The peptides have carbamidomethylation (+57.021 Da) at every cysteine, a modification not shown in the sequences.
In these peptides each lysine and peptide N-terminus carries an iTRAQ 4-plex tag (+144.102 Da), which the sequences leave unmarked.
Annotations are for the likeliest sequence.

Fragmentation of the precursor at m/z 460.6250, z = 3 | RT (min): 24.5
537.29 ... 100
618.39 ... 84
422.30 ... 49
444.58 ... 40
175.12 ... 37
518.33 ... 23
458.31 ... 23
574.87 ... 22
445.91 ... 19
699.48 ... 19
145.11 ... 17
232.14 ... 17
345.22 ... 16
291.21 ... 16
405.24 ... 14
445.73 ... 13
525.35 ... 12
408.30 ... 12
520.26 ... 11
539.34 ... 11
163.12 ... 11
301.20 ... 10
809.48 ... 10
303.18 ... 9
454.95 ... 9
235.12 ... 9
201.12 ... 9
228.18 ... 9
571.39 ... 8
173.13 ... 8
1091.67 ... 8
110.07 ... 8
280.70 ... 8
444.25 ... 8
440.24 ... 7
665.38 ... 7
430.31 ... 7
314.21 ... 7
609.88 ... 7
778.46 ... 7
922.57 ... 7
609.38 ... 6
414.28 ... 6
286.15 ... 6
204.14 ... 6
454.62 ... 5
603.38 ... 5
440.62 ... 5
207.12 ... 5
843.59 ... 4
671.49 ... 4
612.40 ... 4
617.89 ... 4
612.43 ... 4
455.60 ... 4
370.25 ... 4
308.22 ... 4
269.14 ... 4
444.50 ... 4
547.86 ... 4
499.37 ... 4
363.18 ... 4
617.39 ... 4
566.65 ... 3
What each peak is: 110.07 = immonium H | 145.11 = intact tag | 175.12 = y1+ | 204.14 = a1+ | 207.12 = int PH-CO | 232.14 = b1+ | 235.12 = int PH | 269.14 = y4++ | 286.15 = y2-NH3+ | 303.18 = y2+ | 345.22 = b2+ | 363.18 = int PHQ | 370.25 = int KP | 405.24 = y5++ | 422.30 = b5++ | 430.31 = a3+ | 440.24 = y3+ | 454.62 = p-H2O+++ | 454.95 = p-NH3+++ | 458.31 = b3+ | 499.37 = int LLK | 518.33 = y7++ | 520.26 = y4-NH3+ | 537.29 = y4+ | 571.39 = b4+ | 574.87 = y8++ | 603.38 = b8++ | 809.48 = y5+ | 843.59 = b5+ | 922.57 = y6+
Sequence: SLLLKPHQR (0.99)
PTMs: only the fixed ones | Formula: C57[13C]6H110N18[15N]2O14 | Calculated monoisotopic mass: 1378.8652 Da | Error: -8.7 ppm | Matched intensity: 54% | Bonds covered: 8 of 8 | Protein match: Serine/threonine-protein kinase PLK1 (PLK1, P53350) | Location: 87-95 | Order not fixed by the main ion series: none

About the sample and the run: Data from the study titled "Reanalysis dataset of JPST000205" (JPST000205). Sample from Homo sapiens. Conditions of this sample: strain: HCT116; material: cells; health: colorectal cancer; itraq mix: metastatic clone (116, 117) vs non-metastatic parent clone (114, 115). Proteolytic enzyme: trypsin. Measured on LTQ Orbitrap Velos.